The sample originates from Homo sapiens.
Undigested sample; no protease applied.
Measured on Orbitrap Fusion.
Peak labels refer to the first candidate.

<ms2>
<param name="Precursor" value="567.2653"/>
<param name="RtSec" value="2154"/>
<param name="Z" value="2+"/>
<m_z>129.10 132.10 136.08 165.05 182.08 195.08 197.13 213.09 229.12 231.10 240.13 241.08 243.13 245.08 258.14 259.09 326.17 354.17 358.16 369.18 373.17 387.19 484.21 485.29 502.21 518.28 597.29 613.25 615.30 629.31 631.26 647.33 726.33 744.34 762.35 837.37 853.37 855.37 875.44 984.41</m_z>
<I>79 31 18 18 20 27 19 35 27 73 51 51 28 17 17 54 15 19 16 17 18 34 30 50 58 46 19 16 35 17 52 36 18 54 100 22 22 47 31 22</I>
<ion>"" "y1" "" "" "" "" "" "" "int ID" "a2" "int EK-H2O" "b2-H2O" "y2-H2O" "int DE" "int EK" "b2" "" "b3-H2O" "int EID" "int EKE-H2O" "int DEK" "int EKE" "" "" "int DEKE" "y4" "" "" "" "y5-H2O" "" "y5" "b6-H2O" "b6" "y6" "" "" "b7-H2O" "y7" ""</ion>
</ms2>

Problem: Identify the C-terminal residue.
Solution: Residue: leucine or isoleucine (L/I).

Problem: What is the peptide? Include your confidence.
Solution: EEIDEKEEL [very strong]

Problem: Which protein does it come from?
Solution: Cordon-bleu protein-like 1 (COBLL1, Q53SF7), residues 418 to 426.

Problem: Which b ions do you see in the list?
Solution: b2 and b6.

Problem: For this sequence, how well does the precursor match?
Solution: Calculation gives m/z 567.2641, hence an error of +2.2 ppm.